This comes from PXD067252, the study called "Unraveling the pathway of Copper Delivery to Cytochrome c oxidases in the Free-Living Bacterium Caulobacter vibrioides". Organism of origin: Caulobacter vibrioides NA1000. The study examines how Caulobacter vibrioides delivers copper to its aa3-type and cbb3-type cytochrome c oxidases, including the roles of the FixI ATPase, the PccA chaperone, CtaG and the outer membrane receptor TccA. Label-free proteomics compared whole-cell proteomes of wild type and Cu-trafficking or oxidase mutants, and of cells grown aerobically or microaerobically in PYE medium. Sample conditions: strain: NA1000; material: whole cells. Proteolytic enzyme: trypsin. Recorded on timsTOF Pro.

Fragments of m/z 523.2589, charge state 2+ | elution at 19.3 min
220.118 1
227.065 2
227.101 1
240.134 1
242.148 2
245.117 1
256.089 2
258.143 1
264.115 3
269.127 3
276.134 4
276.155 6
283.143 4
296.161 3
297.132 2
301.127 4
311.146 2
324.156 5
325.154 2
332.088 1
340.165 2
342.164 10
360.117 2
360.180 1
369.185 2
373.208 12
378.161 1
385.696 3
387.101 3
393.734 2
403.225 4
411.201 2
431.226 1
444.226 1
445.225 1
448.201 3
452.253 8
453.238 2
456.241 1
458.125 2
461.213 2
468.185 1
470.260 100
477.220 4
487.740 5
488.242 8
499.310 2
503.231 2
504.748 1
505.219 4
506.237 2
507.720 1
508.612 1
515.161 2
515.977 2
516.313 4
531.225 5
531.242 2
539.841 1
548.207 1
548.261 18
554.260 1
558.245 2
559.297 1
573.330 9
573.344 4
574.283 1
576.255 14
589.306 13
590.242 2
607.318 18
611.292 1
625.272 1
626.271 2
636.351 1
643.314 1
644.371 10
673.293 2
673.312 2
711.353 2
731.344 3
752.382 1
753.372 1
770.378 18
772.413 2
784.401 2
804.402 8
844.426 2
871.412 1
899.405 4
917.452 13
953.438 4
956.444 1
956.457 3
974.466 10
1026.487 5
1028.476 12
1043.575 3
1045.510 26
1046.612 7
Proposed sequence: AGFYHPPEK
How sure: very strong, 99%
Competing matches: none close
Mods: none; Formula: C50H68N12O13; Calculated mass: 1044.5029 Da; Matched intensity: 61%; From protein: LasT-family rRNA methylase (CCNA_02605, A0A0H3CB27); Residues: 203-211; Organism: Caulobacter vibrioides
Peak assignments: 276.155 -> y(2)+ | 373.208 -> y(3)+ | 470.260 -> y(4)+ | 607.318 -> y(5)+ | 770.378 -> y(6)+ | 385.696 -> y(6)++ | 917.452 -> y(7)+ | 974.466 -> y(8)+ | 487.740 -> y(8)++ | 276.134 -> b(3)+ | 576.255 -> b(5)+ | 673.312 -> b(6)+ | 899.405 -> b(8)+ | 258.143 -> y(2)-H2O+ | 452.253 -> y(4)-H2O+ | 453.238 -> y(4)-NH3+ | 589.306 -> y(5)-H2O+ | 956.457 -> y(8)-H2O+ | 558.245 -> b(5)-H2O+ | 548.261 -> a(5)+ | 871.412 -> a(8)+ | 1045.510 -> precursor+ | 227.101 -> internal PE | 301.127 -> internal YH | 324.156 -> internal PPE | 448.201 -> internal FYH | 461.213 -> internal HPPE | 505.219 -> internal GFYH